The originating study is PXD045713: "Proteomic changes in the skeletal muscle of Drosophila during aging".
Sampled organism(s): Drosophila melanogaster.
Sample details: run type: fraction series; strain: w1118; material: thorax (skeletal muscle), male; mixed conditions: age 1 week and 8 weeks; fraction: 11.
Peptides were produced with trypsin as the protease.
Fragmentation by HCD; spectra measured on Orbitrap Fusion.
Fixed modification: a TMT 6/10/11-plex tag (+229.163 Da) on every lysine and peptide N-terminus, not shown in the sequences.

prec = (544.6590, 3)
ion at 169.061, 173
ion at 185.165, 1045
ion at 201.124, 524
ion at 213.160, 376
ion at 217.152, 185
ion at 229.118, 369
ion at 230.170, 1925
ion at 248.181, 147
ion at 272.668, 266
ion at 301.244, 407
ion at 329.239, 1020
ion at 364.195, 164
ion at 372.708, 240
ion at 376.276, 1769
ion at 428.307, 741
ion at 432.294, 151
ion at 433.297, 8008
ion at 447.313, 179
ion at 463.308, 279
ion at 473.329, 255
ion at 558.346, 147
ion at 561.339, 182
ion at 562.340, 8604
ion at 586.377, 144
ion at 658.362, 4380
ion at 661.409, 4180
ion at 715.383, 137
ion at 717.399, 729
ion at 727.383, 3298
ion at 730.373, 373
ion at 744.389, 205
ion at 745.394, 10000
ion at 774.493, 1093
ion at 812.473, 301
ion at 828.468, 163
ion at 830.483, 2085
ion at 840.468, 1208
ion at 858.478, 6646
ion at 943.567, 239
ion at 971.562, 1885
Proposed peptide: VVDDSILVEGK - 0.99
Monoisotopic mass: 1630.9547 Da; Error: +0.3 ppm; Matched intensity: 95%; Observed mass: 1630.955 Da; Order taken from the database: none
Marked peaks:
ion	m/z
internal LV-CO	185.165
internal SI	201.124
internal LV	213.160
y2++	217.152
internal VE	229.118
tag ion	230.170
y3-H2O++	272.668
a1	301.244
b1	329.239
y1	376.276
b2	428.307
y2	433.297
y3	562.340
b4	658.362
y4	661.409
a5	717.399
b5-H2O	727.383
b5	745.394
y5	774.493
a6	830.483
b6-H2O	840.468
b6	858.478
a7	943.567
b7	971.562